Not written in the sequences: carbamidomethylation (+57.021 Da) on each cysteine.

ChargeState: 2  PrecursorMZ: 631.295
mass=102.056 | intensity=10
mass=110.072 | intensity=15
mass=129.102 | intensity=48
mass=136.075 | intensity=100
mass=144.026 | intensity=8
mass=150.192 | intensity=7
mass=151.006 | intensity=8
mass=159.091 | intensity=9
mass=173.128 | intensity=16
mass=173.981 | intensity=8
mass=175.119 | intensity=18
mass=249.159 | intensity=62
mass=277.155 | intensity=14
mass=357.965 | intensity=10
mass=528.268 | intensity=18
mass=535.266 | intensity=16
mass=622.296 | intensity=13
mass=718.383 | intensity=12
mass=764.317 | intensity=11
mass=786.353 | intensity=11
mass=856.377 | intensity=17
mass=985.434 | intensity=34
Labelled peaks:
| m/z | ion |
|---|---|
| 102.056 | immonium E |
| 136.075 | immonium Y |
| 175.119 | y1 |
| 249.159 | a2 |
| 277.155 | b2 |
| 535.266 | y4 |
| 622.296 | y5 |
| 985.434 | y8 |
ID: LYEAYSSICR
Reliability: 90%
Next best: none found
Chemical formula: C55H84N14O18S | Backbone bonds with an ion: 4 of 9 | From protein: Cell division control protein 6 homolog (Cdc6, O89033) | Position in protein: 487-496 | Protein's organism: Mus musculus

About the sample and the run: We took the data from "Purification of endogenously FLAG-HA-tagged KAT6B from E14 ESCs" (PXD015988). Sample from Mus musculus. Protein cleavage by trypsin. Data were collected with HCD fragmentation on Orbitrap Fusion Lumos.